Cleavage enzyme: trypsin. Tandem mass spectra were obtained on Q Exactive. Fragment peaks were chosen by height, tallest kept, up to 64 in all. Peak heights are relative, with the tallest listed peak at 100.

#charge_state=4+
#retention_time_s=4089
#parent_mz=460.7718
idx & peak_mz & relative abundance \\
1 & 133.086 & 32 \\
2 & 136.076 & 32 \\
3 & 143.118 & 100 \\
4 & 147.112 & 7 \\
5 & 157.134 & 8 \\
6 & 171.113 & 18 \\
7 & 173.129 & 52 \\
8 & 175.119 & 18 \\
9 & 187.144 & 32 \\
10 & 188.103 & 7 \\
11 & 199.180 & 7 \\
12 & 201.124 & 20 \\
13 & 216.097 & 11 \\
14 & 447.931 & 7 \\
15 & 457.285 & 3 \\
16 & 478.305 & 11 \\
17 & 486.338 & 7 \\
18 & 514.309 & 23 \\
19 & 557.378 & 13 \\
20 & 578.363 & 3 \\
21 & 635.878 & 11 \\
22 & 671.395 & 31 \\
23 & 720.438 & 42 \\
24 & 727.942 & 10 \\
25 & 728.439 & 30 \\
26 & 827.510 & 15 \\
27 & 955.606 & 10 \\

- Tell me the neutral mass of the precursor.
  1839.058 Da, obtained as 4 × (m/z − 1.00728).

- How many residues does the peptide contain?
  18 residues in total.

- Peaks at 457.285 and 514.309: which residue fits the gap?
  With a residue mass of 57.021, glycine (G) matches the gap of 57.024.

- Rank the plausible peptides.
  GLNTLADTVKVTLGPKGR 99%

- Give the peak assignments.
  y1 175.119
y4 457.285
y5 514.309
y7 728.439
y8 827.510
y9 955.606
y9++ 478.305
y11++ 578.363
y12++ 635.878
y13++ 671.395
y13+++ 447.931
y14++ 727.942
b2 171.113
a2 143.118
int TV-CO 173.129
int NT-CO 188.103
int TV 201.124
int NT 216.097

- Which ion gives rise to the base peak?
  m/z 143.118 is due to a2, that is, the first 2 residues (GL), charge 1+, minus CO.

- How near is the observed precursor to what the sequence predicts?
  m/z calculated: 460.7717. Resulting error: +0.2 ppm.

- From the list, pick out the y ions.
  y1, y4, y5, y7, y8, y9, y11, y12, y13 and y14.